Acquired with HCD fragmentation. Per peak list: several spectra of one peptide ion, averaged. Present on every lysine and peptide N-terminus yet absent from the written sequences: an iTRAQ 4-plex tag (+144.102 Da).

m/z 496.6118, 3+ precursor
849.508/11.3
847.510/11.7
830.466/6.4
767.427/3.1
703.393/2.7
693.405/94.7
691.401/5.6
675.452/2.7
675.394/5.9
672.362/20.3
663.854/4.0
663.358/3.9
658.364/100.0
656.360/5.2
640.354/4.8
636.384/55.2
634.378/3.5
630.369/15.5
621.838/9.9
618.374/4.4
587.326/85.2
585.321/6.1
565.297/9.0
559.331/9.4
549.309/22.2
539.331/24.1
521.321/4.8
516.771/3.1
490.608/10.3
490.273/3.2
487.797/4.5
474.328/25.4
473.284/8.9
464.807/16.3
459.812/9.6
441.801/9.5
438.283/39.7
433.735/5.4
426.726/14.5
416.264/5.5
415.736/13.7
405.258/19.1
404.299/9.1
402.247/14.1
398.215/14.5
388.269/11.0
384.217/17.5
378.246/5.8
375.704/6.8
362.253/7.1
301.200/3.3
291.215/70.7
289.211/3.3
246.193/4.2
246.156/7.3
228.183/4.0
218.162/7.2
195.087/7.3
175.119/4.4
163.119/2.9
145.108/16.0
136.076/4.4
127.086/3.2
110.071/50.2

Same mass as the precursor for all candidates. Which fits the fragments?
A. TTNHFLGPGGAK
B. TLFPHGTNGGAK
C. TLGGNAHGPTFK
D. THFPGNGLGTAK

Selected: C, TLGGNAHGPTFK. Matching b and y ions: 5 for A, 6 for B, 16 for C and 4 for D.

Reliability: confident, 99%
Annotated peaks:
  110.07 H immonium
  145.11 cleaved tag
  195.09 internal HG
  218.16 a1
  246.16 b1
  291.22 y1
  388.27 a3
  398.22 b7^2
  415.74 y6^2
  416.26 b3
  426.73 b8^2
  438.28 y2
  473.28 b4
  490.61 parent-18^3
  516.77 b10-18^2
  521.32 y3-18
  539.33 y3
  559.33 a5
  565.30 y10^2
  587.33 b5
  618.37 y4-18
  621.84 y11^2
  630.37 a6
  636.38 y4
  640.35 b6-18
  658.36 b6
  675.39 y5-18
  693.41 y5
  830.47 y6